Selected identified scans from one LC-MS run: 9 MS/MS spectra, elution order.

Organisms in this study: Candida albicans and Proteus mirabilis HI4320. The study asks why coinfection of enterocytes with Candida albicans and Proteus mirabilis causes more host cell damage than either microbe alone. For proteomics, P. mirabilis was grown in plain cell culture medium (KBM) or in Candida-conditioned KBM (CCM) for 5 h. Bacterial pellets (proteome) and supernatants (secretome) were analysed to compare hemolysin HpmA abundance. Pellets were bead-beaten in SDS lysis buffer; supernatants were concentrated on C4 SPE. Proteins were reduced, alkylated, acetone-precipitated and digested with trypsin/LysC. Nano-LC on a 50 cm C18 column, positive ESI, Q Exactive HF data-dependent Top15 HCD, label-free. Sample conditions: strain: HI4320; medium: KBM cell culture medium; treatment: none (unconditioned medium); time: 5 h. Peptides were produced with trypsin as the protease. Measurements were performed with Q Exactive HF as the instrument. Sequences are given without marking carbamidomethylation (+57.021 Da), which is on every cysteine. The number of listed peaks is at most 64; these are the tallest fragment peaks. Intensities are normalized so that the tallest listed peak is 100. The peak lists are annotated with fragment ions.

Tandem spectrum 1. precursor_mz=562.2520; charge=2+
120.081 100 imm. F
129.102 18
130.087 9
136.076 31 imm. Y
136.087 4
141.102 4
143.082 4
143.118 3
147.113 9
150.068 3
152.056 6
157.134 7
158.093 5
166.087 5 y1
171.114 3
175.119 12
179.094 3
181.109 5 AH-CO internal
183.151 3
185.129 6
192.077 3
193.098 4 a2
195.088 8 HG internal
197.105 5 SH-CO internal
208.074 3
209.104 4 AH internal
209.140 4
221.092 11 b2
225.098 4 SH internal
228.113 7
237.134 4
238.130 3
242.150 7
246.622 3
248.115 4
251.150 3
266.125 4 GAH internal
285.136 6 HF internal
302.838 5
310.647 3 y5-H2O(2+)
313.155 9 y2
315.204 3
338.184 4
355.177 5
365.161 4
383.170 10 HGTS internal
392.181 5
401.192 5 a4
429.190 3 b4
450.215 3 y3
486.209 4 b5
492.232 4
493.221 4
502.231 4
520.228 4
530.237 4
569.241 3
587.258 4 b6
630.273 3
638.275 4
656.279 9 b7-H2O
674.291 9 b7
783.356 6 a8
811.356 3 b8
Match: YGAHGTSHFF (99%)
Precursor mass error: +1.0 ppm
Precursor neutral mass: 1122.489 Da
Order not shown by the fragments: Y1-G2, A3-H4

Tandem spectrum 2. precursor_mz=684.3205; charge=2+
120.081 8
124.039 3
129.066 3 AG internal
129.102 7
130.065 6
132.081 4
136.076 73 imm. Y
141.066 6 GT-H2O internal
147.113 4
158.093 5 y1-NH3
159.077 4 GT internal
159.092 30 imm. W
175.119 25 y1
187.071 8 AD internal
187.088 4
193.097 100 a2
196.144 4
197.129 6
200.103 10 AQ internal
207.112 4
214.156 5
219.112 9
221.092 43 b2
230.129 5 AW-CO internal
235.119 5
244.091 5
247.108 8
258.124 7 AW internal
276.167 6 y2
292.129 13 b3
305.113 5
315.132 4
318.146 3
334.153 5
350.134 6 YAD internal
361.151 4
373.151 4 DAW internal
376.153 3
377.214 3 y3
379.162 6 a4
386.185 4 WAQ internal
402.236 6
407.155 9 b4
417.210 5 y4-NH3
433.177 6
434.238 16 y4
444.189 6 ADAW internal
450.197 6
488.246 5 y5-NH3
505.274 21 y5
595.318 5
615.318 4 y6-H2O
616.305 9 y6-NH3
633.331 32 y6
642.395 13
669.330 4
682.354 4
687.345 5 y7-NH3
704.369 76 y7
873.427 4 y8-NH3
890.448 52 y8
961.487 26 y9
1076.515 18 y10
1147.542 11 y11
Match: GYADAWAQAGTTR (99%)
Precursor mass error: -0.1 ppm
Precursor neutral mass: 1366.626 Da
Order not shown by the fragments: G1-Y2

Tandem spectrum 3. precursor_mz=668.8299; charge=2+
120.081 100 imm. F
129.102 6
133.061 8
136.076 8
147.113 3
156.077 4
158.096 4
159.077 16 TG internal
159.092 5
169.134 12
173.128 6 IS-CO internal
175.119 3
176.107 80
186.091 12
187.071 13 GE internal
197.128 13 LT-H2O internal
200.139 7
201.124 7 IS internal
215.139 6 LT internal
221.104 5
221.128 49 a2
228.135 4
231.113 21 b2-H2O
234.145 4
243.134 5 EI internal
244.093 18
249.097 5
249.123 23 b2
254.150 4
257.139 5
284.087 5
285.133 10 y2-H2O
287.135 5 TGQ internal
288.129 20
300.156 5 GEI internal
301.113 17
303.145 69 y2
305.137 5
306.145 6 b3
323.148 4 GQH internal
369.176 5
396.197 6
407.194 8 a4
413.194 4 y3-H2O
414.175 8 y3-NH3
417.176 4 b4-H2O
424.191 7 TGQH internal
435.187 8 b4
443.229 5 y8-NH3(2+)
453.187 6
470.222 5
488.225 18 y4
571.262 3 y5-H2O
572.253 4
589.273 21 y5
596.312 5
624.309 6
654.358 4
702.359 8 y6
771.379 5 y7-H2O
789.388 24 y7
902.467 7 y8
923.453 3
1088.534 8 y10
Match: FTGEISLTGQHF (99%)
Precursor mass error: -0.5 ppm
Precursor neutral mass: 1335.645 Da
Order not shown by the fragments: F1-T2, G9-Q10, H11-F12

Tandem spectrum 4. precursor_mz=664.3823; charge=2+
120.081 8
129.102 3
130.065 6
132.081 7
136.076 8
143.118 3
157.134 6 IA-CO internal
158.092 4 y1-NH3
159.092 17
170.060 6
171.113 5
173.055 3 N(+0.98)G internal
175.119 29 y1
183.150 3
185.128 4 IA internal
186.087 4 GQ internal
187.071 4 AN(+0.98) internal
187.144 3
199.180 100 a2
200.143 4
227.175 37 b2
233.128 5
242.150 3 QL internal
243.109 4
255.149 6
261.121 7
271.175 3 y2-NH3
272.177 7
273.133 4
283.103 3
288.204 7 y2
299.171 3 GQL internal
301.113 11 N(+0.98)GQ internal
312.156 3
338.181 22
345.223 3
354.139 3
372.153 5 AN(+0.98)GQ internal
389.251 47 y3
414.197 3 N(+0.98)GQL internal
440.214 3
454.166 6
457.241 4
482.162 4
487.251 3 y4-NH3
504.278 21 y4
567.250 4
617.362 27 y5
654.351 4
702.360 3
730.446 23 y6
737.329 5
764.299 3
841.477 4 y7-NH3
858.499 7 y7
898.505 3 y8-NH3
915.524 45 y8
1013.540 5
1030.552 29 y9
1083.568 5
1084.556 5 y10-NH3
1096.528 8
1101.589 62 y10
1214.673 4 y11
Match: IIAN(+0.98)GQLLDTLR (99%)
Precursor mass error: -0.5 ppm
Precursor neutral mass: 1326.750 Da
Order not shown by the fragments: none

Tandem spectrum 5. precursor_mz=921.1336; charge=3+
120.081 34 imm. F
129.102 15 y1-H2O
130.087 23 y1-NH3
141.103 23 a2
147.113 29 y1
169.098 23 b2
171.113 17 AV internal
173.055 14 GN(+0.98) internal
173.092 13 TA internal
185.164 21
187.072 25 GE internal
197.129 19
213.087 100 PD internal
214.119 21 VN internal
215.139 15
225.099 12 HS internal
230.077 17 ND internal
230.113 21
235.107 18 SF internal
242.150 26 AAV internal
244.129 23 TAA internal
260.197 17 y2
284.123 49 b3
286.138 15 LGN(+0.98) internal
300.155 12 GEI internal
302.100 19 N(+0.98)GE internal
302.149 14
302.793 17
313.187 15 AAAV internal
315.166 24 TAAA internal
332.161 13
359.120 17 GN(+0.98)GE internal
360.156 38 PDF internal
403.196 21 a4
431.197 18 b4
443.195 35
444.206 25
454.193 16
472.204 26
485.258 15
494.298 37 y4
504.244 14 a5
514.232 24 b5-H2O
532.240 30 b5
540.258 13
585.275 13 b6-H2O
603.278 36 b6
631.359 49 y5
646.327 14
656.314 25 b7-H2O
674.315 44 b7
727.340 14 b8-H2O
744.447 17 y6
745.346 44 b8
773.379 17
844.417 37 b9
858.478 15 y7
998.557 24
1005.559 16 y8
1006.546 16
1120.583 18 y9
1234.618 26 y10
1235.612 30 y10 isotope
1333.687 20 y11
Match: APDFTAAAVLGN(+0.98)GEIVNDFNLHSFIK (85%); else other (15%)
Precursor mass error: +1.1 ppm
Precursor neutral mass: 2760.379 Da
Order not shown by the fragments: A1-P2, L10-I15, S23-F24

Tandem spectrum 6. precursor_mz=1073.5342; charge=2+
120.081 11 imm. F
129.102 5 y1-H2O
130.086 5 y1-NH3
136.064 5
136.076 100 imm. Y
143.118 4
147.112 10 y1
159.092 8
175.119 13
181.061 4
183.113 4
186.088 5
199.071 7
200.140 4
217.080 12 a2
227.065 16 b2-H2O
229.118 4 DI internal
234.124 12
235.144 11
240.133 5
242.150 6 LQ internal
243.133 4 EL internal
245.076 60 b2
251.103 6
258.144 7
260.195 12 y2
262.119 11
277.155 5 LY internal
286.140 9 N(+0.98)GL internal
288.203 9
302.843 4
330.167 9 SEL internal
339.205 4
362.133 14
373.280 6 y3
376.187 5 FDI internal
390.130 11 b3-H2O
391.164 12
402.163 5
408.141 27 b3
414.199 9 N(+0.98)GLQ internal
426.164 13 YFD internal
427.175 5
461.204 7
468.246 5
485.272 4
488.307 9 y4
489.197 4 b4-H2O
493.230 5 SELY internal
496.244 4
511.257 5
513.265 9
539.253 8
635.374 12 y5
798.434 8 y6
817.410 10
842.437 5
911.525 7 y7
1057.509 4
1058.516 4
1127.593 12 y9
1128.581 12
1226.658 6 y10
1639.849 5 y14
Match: EDYVN(+0.98)GLQVSELYFDIIK (85%); else other (15%)
Precursor mass error: +1.0 ppm
Precursor neutral mass: 2145.054 Da
Order not shown by the fragments: E1-D2, N5-Q8, S10-E11

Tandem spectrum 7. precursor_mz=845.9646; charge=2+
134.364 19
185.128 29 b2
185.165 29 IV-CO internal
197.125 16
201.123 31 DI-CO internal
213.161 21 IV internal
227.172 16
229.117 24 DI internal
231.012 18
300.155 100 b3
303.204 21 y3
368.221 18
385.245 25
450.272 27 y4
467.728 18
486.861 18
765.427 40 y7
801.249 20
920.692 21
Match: LADIVLWDPAFFGVK (90%)
Precursor mass error: +1.0 ppm
Precursor neutral mass: 1689.915 Da
Order not shown by the fragments: L1-A2, I4-D8, P9-F11, G13-K15

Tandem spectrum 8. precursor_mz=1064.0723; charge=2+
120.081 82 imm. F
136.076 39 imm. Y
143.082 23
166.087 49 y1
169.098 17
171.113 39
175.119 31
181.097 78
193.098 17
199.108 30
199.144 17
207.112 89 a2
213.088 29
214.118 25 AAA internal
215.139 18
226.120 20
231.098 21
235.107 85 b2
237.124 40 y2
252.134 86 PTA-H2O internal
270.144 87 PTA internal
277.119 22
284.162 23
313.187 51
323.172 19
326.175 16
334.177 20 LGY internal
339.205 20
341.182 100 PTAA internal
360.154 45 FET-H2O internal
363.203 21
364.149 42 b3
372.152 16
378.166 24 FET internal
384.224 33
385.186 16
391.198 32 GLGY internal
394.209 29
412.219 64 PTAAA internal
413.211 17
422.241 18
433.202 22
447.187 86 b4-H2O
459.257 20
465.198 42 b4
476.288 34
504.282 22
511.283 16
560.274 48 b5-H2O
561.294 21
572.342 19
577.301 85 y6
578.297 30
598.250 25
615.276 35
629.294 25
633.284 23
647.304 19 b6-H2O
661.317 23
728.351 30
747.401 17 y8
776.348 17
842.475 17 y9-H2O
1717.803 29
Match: SFETISVIGLGYIGLPTAAAF (90%)
Precursor mass error: +0.0 ppm
Precursor neutral mass: 2126.130 Da
Order not shown by the fragments: S1-F2, I5-I13, G14-L15, P16-A19

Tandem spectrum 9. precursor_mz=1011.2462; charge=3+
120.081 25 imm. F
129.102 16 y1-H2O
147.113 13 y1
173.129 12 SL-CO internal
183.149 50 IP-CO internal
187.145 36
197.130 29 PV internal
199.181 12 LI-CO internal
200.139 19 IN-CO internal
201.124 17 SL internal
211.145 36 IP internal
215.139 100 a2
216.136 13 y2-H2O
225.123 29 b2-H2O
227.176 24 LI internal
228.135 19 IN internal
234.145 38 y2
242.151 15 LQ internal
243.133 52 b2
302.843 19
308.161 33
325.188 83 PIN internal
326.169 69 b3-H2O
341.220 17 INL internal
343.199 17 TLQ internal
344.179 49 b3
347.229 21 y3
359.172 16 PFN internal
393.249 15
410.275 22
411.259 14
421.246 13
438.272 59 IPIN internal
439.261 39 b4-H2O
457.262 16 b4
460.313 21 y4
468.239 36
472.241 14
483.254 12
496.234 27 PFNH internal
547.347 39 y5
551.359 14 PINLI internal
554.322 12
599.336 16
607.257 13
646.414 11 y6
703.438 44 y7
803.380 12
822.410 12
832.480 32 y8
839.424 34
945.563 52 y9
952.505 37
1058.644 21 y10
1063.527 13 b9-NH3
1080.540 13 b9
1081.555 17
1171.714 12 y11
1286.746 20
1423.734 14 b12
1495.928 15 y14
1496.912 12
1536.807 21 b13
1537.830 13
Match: ELTLQPFNHPVFIPINLILEGVSLLSK (99%)
Precursor mass error: +0.3 ppm
Precursor neutral mass: 3030.717 Da
Order not shown by the fragments: E1-L2, Q5-H9, P10-F12, P14-N16